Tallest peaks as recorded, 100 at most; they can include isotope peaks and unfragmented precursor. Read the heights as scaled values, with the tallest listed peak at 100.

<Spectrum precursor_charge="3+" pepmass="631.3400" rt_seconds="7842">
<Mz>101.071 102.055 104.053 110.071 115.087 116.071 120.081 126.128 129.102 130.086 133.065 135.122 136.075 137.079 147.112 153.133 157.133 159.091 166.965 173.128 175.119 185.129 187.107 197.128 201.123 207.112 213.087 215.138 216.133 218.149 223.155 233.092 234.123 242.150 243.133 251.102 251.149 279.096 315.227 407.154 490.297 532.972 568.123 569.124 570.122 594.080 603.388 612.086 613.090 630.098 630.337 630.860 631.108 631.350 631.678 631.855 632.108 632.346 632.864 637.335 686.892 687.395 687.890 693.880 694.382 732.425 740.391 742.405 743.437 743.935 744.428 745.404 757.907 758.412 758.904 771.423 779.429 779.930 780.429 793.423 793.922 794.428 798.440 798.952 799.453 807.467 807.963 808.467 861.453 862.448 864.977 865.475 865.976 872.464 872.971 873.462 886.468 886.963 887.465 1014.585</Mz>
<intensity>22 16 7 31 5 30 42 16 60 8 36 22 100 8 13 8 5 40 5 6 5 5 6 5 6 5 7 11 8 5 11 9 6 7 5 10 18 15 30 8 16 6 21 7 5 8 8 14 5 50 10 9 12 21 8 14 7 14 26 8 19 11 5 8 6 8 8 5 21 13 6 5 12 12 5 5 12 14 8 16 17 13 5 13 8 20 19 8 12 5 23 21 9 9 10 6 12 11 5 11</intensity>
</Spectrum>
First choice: YN[Deamidated]QLLRIEEELGSKAK
Chance of being right: 0.99
PTMs: deamidation on N2
Molecular formula: C83H138N22O28
Theoretical neutral mass: 1891.0051 Da
Precursor mass error: -3.7 ppm
Matched intensity: 37%
Bond coverage: 10 of 15
Protein match: Alpha-enolase (ENO1, P06733)
Protein positions: 407-422
Order taken from the database: L5-E8, G12-K14
Peak assignments: Imm-Q 101.071, Imm-E 102.055, y1-H2O+ 129.102, y1-NH3+ 130.086, Imm-Y 136.075, Imm-Y M+1 137.079, y1+ 147.112, y2-NH3+ 201.123, y2+ 218.149, a2+ 251.102, b2+ 279.096, b3+ 407.154, y5+ 490.297, y6+ 603.388, y12++ 686.892, y12++ M+1 687.395, y12++ M+2 687.890, y7+ 732.425, y13++ 743.437, y13++ M+1 743.935, b6-H2O+ 771.423, y14-NH3++ 798.952, y14-NH3++ M+1 799.453, y14++ 807.467, y14++ M+1 807.963, y14++ M+2 808.467, y8+ 861.453, y15++ 864.977, y15++ M+1 865.475, y15++ M+2 865.976

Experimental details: Sample: Homo sapiens. Proteins were proteolysed with trypsin. Ion dissociation was performed by HCD.